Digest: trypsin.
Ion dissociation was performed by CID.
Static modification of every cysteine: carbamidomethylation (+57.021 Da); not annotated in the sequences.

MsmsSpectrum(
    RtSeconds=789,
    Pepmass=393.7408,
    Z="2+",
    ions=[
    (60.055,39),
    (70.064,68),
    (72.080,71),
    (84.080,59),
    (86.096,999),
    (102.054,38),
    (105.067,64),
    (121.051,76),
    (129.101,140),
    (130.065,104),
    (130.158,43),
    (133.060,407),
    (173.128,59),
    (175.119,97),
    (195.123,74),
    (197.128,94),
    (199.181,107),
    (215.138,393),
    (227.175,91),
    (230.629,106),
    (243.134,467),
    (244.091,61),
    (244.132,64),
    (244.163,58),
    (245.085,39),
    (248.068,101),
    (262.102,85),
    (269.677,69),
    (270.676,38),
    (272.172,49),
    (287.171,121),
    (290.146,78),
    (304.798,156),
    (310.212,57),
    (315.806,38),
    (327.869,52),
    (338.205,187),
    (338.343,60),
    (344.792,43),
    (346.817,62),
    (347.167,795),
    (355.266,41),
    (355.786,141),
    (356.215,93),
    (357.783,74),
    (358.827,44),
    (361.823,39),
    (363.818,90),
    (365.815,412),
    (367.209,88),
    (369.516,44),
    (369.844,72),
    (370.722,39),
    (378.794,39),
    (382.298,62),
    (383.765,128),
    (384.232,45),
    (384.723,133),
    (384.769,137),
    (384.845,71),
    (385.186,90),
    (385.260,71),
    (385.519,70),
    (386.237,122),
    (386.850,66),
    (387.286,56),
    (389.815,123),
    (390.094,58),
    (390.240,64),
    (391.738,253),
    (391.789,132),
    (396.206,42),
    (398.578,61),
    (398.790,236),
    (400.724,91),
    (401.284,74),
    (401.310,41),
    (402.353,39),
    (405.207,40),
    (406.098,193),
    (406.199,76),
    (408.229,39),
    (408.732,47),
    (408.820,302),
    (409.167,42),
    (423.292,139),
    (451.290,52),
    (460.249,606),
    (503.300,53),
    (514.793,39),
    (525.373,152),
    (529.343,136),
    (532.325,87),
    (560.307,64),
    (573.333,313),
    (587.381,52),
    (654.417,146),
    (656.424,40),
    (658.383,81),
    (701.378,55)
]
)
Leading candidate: no confident match
Measured neutral mass: 785.467 Da